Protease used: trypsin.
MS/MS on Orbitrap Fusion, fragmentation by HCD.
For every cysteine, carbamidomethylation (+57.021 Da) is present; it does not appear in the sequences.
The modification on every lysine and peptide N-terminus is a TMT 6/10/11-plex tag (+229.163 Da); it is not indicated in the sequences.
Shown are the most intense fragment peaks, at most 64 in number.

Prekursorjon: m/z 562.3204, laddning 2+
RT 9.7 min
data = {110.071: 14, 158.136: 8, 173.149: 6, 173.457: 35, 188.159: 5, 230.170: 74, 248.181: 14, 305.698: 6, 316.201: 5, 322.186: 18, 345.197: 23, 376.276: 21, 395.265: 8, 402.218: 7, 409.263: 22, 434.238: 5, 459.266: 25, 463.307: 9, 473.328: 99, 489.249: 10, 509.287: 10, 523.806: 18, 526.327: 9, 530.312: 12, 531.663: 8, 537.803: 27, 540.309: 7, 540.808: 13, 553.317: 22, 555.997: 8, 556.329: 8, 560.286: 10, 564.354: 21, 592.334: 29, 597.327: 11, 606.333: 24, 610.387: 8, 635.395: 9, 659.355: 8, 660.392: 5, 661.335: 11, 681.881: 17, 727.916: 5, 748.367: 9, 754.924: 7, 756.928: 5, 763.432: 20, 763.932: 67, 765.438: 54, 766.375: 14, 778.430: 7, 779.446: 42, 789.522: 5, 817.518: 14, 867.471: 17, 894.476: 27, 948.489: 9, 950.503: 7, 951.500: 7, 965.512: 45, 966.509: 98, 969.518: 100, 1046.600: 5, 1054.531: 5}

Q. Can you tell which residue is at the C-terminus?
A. K = lysine.

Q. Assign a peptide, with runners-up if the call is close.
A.
1. N(deam)GSATSK (99%)

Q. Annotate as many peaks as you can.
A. cleaved tag = 230.170, b1+ = 345.197, y1+ = 376.276, b2+ = 402.218, y2+ = 463.307, b3+ = 489.249, parent-H2O++ = 553.317, b4+ = 560.286, y3+ = 564.354, y4+ = 635.395, b5+ = 661.335, b6+ = 748.367, y6+ = 779.446

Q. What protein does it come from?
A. Reticulon-4 (RTN4, Q9NQC3), residues 941 to 947.

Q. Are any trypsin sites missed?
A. Missed sites: 0.